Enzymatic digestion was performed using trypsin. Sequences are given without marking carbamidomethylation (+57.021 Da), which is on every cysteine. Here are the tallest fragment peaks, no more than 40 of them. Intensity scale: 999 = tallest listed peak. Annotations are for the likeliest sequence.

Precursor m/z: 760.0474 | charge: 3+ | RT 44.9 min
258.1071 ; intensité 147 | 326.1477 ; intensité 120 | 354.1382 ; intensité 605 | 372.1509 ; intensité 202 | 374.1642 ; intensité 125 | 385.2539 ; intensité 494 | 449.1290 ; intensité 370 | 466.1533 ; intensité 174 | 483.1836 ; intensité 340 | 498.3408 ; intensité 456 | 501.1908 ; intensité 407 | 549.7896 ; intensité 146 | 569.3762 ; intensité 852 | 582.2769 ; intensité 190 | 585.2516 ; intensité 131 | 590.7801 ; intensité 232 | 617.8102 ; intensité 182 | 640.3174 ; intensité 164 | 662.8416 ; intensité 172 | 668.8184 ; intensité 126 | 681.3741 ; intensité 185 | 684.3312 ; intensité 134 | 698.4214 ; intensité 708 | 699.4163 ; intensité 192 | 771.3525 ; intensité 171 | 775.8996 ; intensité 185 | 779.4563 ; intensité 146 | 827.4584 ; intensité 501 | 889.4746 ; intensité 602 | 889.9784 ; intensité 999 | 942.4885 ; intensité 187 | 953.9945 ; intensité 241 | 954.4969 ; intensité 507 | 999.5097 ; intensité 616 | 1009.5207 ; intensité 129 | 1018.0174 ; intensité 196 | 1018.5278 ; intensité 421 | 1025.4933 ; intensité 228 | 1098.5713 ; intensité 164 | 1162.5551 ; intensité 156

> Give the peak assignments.
385.2539  y3 +RPL
498.3408  y4 +L
569.3762  y5 +A
698.4214  y6 +E
827.4584  y7 +E
942.4885  y8 +D
999.5097  y9 +G
1098.5713  y10 +V
549.7896  y10++
662.8416  y12++ +PE
889.4746  y16++
953.9945  y17++ +E
1018.0174  y18++ +Q
372.1509  b3 +ENQ
501.1908  b4 +E
590.7801  b10++
640.3174  b11++ +V
668.8184  b12++ +G
1025.4933  b18++
775.8996  y14-NH3++
1009.5207  y18-NH3++
354.1382  b3-H2O
483.1836  b4-H2O
1162.5551  b10-H2O
582.2769  b10-NH3++
258.1071  int QE
889.9784  y16++ isotope
954.4969  y17++ isotope
1018.5278  y18++ isotope

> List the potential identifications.
1) ENQEPLRSPEVGDEEALRPL, probability 99%

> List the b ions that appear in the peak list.
b3, b4, b10, b11, b12 and b18.

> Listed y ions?
y3, y4, y5, y6, y7, y8, y9, y10, y12, y16, y17 and y18.

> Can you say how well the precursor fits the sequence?
With a calculated m/z of 760.0485, the error comes to -1.5 ppm.

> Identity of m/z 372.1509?
The identity of the m/z 372.1509 peak is b3: the first 3 residues (ENQ), charge 1+.